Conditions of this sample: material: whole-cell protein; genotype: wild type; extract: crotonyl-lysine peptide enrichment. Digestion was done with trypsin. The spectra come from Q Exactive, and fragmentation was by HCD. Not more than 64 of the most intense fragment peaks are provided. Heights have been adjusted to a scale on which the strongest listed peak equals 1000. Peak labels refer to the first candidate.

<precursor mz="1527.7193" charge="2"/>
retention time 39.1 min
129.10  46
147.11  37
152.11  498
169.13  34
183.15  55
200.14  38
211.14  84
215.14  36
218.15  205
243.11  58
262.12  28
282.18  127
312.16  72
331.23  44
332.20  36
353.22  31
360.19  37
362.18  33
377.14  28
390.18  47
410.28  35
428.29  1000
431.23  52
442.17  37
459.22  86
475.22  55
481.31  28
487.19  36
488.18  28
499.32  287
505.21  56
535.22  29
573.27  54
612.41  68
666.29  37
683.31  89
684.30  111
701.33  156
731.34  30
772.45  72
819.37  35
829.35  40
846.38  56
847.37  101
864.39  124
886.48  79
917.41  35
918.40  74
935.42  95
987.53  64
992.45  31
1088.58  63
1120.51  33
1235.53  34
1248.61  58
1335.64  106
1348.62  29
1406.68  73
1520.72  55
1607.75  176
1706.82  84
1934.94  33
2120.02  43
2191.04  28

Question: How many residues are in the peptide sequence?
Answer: Peptide length = 28 residues.

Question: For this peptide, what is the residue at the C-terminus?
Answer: Lysine (K)

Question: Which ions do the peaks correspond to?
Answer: [(147.11, "y(1)"), (218.15, "y(2)"), (331.23, "y(3)"), (428.29, "y(4)"), (499.32, "y(5)"), (612.41, "y(6)"), (886.48, "y(8)"), (987.53, "y(9)"), (1088.58, "y(10)"), (1248.61, "y(11)"), (1335.64, "y(12)"), (1406.68, "y(13)"), (1520.72, "y(14)"), (1607.75, "y(15)"), (1706.82, "y(16)"), (1934.94, "y(18)"), (2120.02, "y(20)"), (2191.04, "y(21)"), (243.11, "b(3)"), (390.18, "b(4)"), (505.21, "b(5)"), (701.33, "b(6)"), (864.39, "b(7)"), (935.42, "b(8)"), (992.45, "b(9)"), (1120.51, "b(10)"), (1235.53, "b(11)"), (1348.62, "b(12)"), (129.10, "y(1)-H2O"), (200.14, "y(2)-H2O"), (410.28, "y(4)-H2O"), (487.19, "b(5)-H2O"), (488.18, "b(5)-NH3"), (683.31, "b(6)-H2O"), (684.30, "b(6)-NH3"), (846.38, "b(7)-H2O"), (847.37, "b(7)-NH3"), (917.41, "b(8)-H2O"), (918.40, "b(8)-NH3"), (362.18, "a(4)"), (183.15, "internal PL-CO"), (211.14, "internal PL"), (262.12, "internal NF"), (282.18, "internal LAP"), (312.16, "internal DK(+68.03)"), (332.20, "internal K(+68.03)Y-CO"), (353.22, "internal APLA"), (360.19, "internal K(+68.03)Y"), (377.14, "internal NFD"), (431.23, "internal K(+68.03)YA"), (459.22, "internal FDK(+68.03)"), (475.22, "internal DK(+68.03)Y"), (573.27, "internal NFDK(+68.03)")]

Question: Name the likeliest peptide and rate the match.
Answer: {"GANFDK(+68.03)YAGQDIVSNASC(+57.02)TTNC(+57.02)LAPLAK": 0.99}

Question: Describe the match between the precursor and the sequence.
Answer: By calculation the m/z is 1527.7184, which means an error of +0.6 ppm.

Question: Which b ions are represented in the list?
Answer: b3, b4, b5, b6, b7, b8, b9, b10, b11 and b12.